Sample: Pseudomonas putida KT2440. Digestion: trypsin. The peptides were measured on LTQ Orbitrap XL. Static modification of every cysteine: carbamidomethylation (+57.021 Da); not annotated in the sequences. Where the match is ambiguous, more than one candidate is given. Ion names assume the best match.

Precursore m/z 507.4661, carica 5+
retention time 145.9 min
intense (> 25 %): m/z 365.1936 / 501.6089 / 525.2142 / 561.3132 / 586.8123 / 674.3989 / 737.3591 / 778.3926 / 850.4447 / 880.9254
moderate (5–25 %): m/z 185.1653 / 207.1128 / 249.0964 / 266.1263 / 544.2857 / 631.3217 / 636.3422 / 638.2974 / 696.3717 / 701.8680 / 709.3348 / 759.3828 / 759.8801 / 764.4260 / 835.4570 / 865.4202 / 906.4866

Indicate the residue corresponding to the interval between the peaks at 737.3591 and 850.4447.
A difference of 113.0856 is observed; it matches leucine or isoleucine (L/I), residue mass 113.0841.

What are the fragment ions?
y7 (737.36) | y8 +L (850.44) | y11++ +GHK (586.81) | y12++ +V (636.34) | y13++ +M (701.87) | y14++ +D (759.38) | y16++ +NE (880.93) | b2 +QH (266.13) | b3 +V (365.19) | b5 +PV (561.31) | b6 +L (674.40) | b14++ (778.39) | b2-NH3 (249.10) | b5-NH3 (544.29) | y14++ isotope (759.88)

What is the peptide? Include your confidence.
QHVPVLVNEDMVGHKLGEFAGTR, probability 0.99

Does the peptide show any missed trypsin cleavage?
After K15; 1 in total.

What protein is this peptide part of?
Small ribosomal subunit protein uS19 (rpsS, Q88QN1), residues 56 to 78.

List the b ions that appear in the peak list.
b2, b3, b5, b6 and b14.